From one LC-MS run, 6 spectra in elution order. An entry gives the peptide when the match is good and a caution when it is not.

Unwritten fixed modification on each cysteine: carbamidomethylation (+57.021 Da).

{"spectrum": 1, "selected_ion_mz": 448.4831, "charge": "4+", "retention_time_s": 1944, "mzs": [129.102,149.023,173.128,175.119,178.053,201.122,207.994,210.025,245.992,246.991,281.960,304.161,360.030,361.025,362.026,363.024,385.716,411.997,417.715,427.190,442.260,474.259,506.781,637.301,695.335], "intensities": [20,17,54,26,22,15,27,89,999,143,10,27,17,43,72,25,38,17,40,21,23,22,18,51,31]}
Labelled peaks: 175.119 y_1+ +R, 304.161 y_2+ +Q(+0.98), 417.715 y_6++, 474.259 y_7++ +L, 385.716 y_6-CH4SO++, 442.260 y_7-CH4SO++
Best match: TKEEINELNRM(+15.99)IQ(+0.98)R
Est. probability: 0.50
Could also be: TKEEINELN(+0.98)RM(+15.99)IQR (confidence 0.10)

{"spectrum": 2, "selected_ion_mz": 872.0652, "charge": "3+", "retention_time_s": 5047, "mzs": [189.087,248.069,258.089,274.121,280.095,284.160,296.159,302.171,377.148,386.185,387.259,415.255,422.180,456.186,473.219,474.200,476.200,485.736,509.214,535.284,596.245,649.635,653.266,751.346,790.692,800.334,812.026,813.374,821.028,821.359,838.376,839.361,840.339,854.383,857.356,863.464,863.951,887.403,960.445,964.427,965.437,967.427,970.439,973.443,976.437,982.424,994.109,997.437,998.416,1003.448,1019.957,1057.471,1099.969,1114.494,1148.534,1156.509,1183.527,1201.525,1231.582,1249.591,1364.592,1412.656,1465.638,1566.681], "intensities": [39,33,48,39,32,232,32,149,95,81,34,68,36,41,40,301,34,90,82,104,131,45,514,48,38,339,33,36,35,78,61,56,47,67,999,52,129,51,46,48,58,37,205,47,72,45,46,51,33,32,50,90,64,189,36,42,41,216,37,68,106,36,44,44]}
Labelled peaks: 422.180 y_3+ +SCR, 509.214 y_4+ +S, 596.245 y_5+ +S, 653.266 y_6+ +G, 800.334 y_7+ +F, 857.356 y_8+ +G, 970.439 y_9+ +L, 1057.471 y_10+ +S, 1114.494 y_11+ +G, 1201.525 y_12+ +S, 1364.592 y_13+ +Y, 1465.638 y_14+ +T, 1566.681 y_15+ +T, 976.437 y_18++ +PCK, 1019.957 y_19++ +S, 1099.969 y_20++ +C, 1156.509 y_21++ +L, 189.087 b_2+ +TS, 302.171 b_3+ +L, 415.255 b_4+ +L, 1148.534 b_10+, 1249.591 b_11+ +T, 1412.656 b_12+ +Y, 967.427 y_18-H2O++, 284.160 b_3-H2O+, 1231.582 b_11-H2O+, 813.374 b_15-H2O++, 387.259 a_4+, 248.069 int CS, 258.089 int PC, 274.121 int LC, 386.185 int PCK, 473.219 int SPCK, 751.346 int PCKTTY
Best match: TSLLCSPCKTTYSGSLGFGSSSCR with an M+1 precursor
Est. probability: 0.99
PTMs: only the fixed ones
Chemical formula: C107H173N31O39S3
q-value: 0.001
Species: Homo sapiens

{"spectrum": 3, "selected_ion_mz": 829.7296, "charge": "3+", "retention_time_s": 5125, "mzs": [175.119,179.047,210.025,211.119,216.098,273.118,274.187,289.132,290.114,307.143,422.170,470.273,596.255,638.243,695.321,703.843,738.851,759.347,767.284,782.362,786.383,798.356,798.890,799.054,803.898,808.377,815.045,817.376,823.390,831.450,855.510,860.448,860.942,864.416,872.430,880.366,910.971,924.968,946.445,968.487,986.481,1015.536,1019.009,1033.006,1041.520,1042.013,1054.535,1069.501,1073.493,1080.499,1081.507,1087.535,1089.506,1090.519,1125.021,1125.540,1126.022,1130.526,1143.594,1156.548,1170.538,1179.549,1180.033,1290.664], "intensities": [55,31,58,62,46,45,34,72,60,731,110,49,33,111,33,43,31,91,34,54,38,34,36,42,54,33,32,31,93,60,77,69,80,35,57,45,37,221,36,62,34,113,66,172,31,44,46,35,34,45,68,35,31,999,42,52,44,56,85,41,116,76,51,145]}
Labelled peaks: 307.143 y_2+ +CK, 422.170 y_3+ +D, 638.243 y_5+ +SE, 767.284 y_6+ +E, 880.366 y_7+ +L, 1080.499 y_9+ +SL, 864.416 y_14++, 1073.493 y_17++ +ECE, 470.273 b_4+, 759.347 b_6+ +CE, 872.430 b_7+ +I, 986.481 b_8+ +N, 1087.535 b_9+ +T, 703.843 b_11++ +YR, 803.898 b_13++ +SL, 860.448 b_14++ +L, 924.968 b_15++ +E, 968.487 b_16++ +S, 1033.006 b_17++ +E, 1090.519 b_18++ +D, 1170.538 b_19++ +C, 289.132 y_2-H2O+, 290.114 y_2-NH3+, 211.119 b_2-NH3+, 1069.501 b_9-H2O+, 695.321 b_11-NH3++, 738.851 b_12-NH3++, 1081.507 b_18-H2O++, 823.390 precursor-H2O+++, 216.098 int NT, 860.942 b_14++ M+1
Best match: ARLECEINTYRSLLESEDCK with an M+1 precursor
Est. probability: 0.99
PTMs: only the fixed ones
Chemical formula: C102H168N30O38S2
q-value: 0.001

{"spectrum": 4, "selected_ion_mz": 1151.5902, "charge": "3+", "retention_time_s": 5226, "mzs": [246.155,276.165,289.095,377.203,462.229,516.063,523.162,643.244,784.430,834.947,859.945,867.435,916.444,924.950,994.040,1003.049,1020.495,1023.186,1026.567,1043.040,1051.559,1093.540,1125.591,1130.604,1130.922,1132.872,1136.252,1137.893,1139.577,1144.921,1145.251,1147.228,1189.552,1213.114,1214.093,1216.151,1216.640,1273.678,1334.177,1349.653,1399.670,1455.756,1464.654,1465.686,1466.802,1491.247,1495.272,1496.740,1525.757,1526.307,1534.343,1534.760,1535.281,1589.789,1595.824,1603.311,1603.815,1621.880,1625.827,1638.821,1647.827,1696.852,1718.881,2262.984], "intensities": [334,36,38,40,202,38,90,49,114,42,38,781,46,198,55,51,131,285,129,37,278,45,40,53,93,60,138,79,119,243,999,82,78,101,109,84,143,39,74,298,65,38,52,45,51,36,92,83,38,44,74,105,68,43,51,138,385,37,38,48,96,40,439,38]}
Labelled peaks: 246.155 y_2+ +AR, 462.229 y_4+ +SE, 1020.495 y_9+, 1349.653 y_12+ +SLE, 867.435 y_15++ +LRD, 1213.114 y_21++, 1334.177 y_23++ +IE, 1647.827 y_29++, 784.430 b_7+, 1026.567 b_9+ +IE, 1466.802 b_13+, 994.040 b_17++, 1051.559 b_18++ +D, 1216.151 b_21++ +SLE, 1495.272 b_26++, 1603.311 b_28++ +SE, 1638.821 b_29++ +A, 1043.040 b_18-NH3++, 1144.921 precursor-H2O+++, 1145.251 precursor-NH3+++, 1603.815 b_28++ M+1
Best match: RTVNALEIELQAQHNLRDSLENTLTESEAR with an M+2 precursor
Est. probability: 0.75
Could also be: RTVNALEIELQAQHN(+0.98)LRDSLENTLTESEAR with an M+1 precursor (confidence 0.15)

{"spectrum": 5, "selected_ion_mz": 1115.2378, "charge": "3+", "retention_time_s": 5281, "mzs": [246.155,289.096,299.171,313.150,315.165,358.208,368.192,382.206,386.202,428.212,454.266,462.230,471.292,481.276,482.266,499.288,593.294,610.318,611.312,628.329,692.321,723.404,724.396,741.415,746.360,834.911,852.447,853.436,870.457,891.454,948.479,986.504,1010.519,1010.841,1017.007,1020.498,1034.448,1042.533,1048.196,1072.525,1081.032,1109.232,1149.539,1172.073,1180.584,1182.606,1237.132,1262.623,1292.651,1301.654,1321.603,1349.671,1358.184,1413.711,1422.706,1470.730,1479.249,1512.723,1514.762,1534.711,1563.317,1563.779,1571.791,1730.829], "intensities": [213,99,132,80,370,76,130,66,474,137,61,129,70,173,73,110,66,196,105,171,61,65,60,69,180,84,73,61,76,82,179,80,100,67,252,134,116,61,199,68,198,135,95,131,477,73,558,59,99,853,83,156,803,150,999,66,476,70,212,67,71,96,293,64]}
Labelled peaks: 246.155 y_2+ +AR, 462.230 y_4+ +SE, 692.321 y_6+ +TE, 1020.498 y_9+ +NTL, 1149.539 y_10+ +E, 1262.623 y_11+ +L, 1349.671 y_12+ +S, 1512.723 y_13+ +Y, 834.911 y_14++ +R, 891.454 y_15++ +L, 948.479 y_16++ +N, 1017.007 y_17++ +H, 1081.032 y_18++ +Q, 1180.584 y_20++ +QA, 1237.132 y_21++ +L, 1301.654 y_22++ +E, 1358.184 y_23++ +I, 1422.706 y_24++ +E, 1479.249 y_25++ +L, 1514.762 y_26++ +A, 1571.791 y_27++ +N, 1048.196 y_27+++, 315.165 b_3+ +TVN, 386.202 b_4+ +A, 499.288 b_5+ +L, 628.329 b_6+ +E, 741.415 b_7+ +I, 870.457 b_8+ +E, 1072.525 y_18-NH3++, 1172.073 y_20-NH3++, 1292.651 y_22-H2O++, 1413.711 y_24-H2O++, 1470.730 y_25-NH3++, 368.192 b_4-H2O+, 481.276 b_5-H2O+, 482.266 b_5-NH3+, 610.318 b_6-H2O+, 611.312 b_6-NH3+, 723.404 b_7-H2O+, 724.396 b_7-NH3+, 852.447 b_8-H2O+, 853.436 b_8-NH3+, 358.208 a_4+, 471.292 a_5+, 1109.232 precursor-NH3+++, 299.171 int NAL, 428.212 int NALE
Best match: TVNALEIELQAQHNLRYSLENTLTESEAR with an M+1 precursor
Est. probability: 0.99
PTMs: none
Chemical formula: C142H232N42O51
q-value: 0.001
Species: Homo sapiens

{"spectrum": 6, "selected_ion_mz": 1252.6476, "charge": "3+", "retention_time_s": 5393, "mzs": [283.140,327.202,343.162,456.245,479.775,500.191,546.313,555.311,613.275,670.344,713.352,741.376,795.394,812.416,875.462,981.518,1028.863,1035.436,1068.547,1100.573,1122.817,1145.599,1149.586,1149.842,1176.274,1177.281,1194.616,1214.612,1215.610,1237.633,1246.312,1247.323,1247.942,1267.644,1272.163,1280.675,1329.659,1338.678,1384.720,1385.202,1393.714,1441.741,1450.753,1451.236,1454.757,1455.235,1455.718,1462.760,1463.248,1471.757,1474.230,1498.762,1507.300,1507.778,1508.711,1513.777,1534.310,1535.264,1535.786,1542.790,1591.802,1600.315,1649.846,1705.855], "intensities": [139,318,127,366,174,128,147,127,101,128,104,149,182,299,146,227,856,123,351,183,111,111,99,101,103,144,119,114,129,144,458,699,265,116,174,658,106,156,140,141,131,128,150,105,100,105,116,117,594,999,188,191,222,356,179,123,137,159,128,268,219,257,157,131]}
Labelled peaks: 546.313 y_4+, 479.775 y_8++, 875.462 y_14++, 1280.675 y_21++, 1471.757 y_25++, 1507.300 y_26++ +A, 1542.790 y_27++ +A, 1600.315 y_28++ +D, 1649.846 y_29++ +V, 1176.274 y_31+++ +VE, 327.202 b_3+ +LNV, 456.245 b_4+ +E, 555.311 b_5+ +V, 670.344 b_6+ +D, 741.376 b_7+ +A, 812.416 b_8+ +A, 1194.616 b_12+, 1215.610 y_20-NH3++, 1272.163 y_21-NH3++, 1329.659 y_22-NH3++, 1462.760 y_25-H2O++, 1463.248 y_25-NH3++, 1498.762 y_26-NH3++, 1534.310 y_27-NH3++, 1591.802 y_28-NH3++, 1705.855 y_30-NH3++, 795.394 b_8-NH3+, 1246.312 precursor-NH3+++, 343.162 int NVE
Best match: LNVEVDAAPAVDLNQVLNETRNQYEALVETNRR with an M+2 precursor
Est. probability: 0.90
PTMs: none
Chemical formula: C159H261N49O56
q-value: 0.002
Species: Homo sapiens

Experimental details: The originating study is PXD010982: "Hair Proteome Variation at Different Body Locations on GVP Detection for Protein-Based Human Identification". Taxonomy: Homo sapiens. Single hairs solubilised by ultrasonication in DTT/ammonium bicarbonate/sodium dodecanoate, alkylated, detergent removed by ethyl acetate extraction, spin-filter concentrated, trypsin digested; nano-LC C18 107-min gradient, Q Exactive Plus, positive mode, data-dependent top-10 HCD. Digestion: trypsin. Fragmentation type: HCD.